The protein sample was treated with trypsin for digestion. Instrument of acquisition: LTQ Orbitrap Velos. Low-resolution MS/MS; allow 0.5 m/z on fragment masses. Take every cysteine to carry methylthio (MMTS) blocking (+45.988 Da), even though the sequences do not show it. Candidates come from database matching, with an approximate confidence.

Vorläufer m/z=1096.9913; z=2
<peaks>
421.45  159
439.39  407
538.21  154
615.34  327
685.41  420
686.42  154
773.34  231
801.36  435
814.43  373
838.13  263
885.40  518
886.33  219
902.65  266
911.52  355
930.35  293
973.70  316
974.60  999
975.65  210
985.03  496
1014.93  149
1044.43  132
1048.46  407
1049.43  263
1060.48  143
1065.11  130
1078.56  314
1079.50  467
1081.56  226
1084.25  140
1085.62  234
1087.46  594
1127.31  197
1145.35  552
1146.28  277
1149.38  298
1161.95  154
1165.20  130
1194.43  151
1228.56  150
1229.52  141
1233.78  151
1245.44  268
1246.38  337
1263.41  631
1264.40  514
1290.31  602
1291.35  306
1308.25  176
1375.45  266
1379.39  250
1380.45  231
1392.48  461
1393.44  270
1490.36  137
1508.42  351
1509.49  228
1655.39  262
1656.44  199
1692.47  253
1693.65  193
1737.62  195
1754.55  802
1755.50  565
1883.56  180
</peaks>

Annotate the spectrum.
439.39  y3
538.21  y4
685.41  y5
814.43  y6
885.40  y7
1048.46  y8
1149.38  y9
1263.41  y10
1392.48  y11
1692.47  y14
911.52  y15++
985.03  y16++
615.34  b6
801.36  b7
930.35  b8
1044.43  b9
1145.35  b10
1379.39  b12
1508.42  b13
1754.55  b15
1883.56  b16
1127.31  b10-H2O
1737.62  b15-NH3
773.34  a7
686.42  y5 iso1
886.33  y7 iso1
1049.43  y8 iso1
1146.28  b10 iso1
1264.40  y10 iso1
1380.45  b12 iso1
1393.44  y11 iso1
1509.49  b13 iso1
1693.65  y14 iso1
1755.50  b15 iso1

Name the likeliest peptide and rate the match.
[Gln->pyro-Glu]-QLFEGGWENTYAEFVEYK - 0.99

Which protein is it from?
Troponin T (BEMITA_LOCUS5812, A0A9P0C9B1), residues 262 to 279.